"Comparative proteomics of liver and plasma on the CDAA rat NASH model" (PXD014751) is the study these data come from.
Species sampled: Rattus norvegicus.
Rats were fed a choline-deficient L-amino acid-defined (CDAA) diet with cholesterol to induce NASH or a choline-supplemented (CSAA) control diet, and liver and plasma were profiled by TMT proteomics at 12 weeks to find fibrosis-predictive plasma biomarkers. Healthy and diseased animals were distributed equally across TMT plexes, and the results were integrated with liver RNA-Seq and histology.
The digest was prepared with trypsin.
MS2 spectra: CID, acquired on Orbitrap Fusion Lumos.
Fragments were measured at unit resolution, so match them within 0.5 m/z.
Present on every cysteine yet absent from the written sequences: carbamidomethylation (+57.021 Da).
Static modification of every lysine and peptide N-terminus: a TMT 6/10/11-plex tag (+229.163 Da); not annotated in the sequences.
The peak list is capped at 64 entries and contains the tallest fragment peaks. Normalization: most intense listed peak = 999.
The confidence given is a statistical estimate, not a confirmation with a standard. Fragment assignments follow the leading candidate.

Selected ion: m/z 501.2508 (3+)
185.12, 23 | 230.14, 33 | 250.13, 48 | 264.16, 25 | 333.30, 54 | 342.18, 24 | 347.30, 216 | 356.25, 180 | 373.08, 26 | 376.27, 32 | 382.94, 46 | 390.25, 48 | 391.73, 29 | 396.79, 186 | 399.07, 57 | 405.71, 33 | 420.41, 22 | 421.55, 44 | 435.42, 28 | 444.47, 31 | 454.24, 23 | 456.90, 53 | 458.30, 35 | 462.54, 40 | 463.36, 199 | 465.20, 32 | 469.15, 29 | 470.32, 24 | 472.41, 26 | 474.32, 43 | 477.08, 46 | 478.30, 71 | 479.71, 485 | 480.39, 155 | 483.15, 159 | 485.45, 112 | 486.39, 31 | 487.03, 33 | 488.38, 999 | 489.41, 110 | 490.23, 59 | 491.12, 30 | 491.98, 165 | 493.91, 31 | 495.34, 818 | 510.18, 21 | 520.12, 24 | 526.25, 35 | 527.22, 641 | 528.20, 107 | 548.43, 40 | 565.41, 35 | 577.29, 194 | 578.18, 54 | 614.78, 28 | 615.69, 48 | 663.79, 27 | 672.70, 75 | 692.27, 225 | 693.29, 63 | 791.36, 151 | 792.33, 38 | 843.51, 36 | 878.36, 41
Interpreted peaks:
y3: 373.08
y4: 520.12
y5: 577.29
y6: 692.27
y7: 791.36
y8: 878.36
y9^2+: 488.38
b1: 390.25
b2: 527.22
b6^2+: 463.36
b7^2+: 491.98
b4^2+ or y3-17: 356.25
y9-17^2+ or y9-18^2+: 479.71
b7-18^2+ or b7-17^2+: 483.15
parent-18^3+: 495.34
b2 isotope: 528.20
y5 isotope: 578.18
Peptide: CHPSVDGFTPR
Estimated confidence: confident
Alternative assignments: -
Modified residues: only the fixed ones | Theoretical neutral mass: 1500.7346 Da | Error: -2.7 ppm | Bonds covered: 8 of 10 | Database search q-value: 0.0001 | Protein: Carbamoyl-phosphate synthase [ammonia], mitochondrial (Cps1, P07756) | Position in protein: 816-826 | Protein's organism: Rattus norvegicus | Neutral mass: 1500.731 Da | Termini: one end was not made by the enzyme